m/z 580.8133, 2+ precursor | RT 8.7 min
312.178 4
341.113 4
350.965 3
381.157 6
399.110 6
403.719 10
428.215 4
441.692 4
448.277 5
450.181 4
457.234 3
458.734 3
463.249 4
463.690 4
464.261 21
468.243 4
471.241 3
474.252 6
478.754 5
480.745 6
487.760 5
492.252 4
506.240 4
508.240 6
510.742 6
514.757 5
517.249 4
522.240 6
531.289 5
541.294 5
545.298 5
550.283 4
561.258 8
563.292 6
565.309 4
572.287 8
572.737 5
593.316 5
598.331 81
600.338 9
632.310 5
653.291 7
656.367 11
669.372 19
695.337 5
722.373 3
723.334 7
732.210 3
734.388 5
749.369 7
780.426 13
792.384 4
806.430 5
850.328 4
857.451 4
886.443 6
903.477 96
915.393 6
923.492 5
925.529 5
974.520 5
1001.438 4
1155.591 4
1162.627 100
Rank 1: SVAPHAPASPAR, probability 90%
Chemical formula: C50H81N17O15; Monoisotopic mass: 1159.6098 Da; Error: +1.9 ppm; Share of listed intensity explained: 43%; Protein: Apolipoprotein A-V (APOA5, Q6Q788); Residues: 212-223; Species: Homo sapiens; Order not shown by the fragments: S1-V2, P7-R12
Assigned peaks:
598.331: y6
669.372: y7
806.430: y8
403.719: y8++
903.477: y9
974.520: y10
487.760: y10++
492.252: b5
563.292: b6
886.443: y9-NH3
478.754: y10-H2O++
474.252: b5-H2O
464.261: a5

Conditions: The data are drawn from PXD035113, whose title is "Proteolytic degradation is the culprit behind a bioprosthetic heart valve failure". Taxon: Homo sapiens. Protease for the digest: trypsin. MS instrument: maXis.